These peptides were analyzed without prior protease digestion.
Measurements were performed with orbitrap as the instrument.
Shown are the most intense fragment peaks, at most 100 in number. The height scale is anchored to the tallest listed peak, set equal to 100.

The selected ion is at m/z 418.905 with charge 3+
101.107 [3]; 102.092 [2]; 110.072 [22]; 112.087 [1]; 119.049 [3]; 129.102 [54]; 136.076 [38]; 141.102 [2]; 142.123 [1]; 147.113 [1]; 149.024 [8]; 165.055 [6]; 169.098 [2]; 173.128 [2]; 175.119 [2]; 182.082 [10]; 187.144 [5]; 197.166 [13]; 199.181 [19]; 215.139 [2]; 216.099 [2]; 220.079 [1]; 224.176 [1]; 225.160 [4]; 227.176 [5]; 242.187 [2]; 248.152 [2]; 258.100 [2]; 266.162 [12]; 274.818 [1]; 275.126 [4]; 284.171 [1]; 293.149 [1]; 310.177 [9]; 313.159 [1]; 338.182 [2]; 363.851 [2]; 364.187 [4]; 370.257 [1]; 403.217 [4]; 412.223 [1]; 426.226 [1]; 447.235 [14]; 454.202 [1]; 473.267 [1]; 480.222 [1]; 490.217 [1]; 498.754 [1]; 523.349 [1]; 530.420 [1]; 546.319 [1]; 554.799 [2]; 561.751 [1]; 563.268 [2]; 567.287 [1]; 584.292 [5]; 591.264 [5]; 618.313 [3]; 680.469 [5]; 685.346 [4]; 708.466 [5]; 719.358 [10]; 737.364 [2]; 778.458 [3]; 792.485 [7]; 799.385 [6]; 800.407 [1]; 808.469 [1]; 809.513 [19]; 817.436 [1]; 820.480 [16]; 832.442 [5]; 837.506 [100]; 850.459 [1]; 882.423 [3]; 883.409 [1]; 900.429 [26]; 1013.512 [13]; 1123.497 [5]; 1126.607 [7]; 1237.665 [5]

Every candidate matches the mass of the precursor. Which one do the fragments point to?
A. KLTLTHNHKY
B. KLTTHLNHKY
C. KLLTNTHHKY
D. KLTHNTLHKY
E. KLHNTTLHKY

Choice C, KLLTNTHHKY.

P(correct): 0.99
Ions assigned: 182.082 (y1 +Y) | 310.177 (y2 +K) | 447.235 (y3 +H) | 584.292 (y4 +H) | 685.346 (y5 +T) | 799.385 (y6 +N) | 900.429 (y7 +T) | 1013.512 (y8 +L) | 1126.607 (y9 +L) | 242.187 (b2 +KL) | 808.469 (b7) | 473.267 (b8^2 +H) | 293.149 (y2-17) | 882.423 (y7-18) | 883.409 (y7-17) | 498.754 (y8-17^2) | 554.799 (y9-18^2) | 224.176 (b2-18) | 225.160 (b2-17) | 101.107 (a1) | 403.217 (internal-HHK) | 454.202 (internal-TNTH) | 490.217 (internal-NTHH) | 110.072 (immonium H) | 136.076 (immonium Y)